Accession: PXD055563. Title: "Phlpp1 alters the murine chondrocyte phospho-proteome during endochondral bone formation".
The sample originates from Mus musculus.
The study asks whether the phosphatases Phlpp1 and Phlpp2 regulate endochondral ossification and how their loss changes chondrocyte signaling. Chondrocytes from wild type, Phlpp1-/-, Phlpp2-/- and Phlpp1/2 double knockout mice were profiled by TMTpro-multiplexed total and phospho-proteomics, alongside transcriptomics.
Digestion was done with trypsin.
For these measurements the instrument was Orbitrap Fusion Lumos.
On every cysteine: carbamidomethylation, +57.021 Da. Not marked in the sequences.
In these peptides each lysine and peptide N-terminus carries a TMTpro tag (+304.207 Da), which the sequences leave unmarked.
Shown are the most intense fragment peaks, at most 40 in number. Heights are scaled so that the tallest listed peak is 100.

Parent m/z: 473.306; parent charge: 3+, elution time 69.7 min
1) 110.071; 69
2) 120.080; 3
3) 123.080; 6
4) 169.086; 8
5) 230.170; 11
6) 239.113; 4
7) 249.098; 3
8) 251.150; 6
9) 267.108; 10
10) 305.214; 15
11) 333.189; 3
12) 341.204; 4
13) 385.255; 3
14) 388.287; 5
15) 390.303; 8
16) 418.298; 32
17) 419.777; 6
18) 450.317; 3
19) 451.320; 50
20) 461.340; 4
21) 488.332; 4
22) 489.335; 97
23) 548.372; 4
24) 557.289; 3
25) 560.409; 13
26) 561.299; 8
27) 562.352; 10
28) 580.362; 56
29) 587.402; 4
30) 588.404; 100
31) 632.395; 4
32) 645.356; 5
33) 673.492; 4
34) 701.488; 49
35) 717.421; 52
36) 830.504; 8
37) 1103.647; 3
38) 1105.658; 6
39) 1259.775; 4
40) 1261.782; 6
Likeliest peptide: LALVHEK
Probability: 65%
Close rivals: LALHVEK - 10%
These differ by one swap of neighbours.
Fragment matches (best match): 451.320 is y1 +K, 580.362 is y2 +E, 717.421 is y3 +H, 418.298 is b1 +L, 489.335 is b2 +A, 701.488 is b4 +LV, 419.777 is b5^2 +H, 562.352 is y2-H2O, 390.303 is a1, 461.340 is a2, 673.492 is a4, 239.113 is int(HE-CO), 249.098 is int(HE-H2O), 267.108 is int(HE), 110.071 is immonium H, 305.214 is tag ion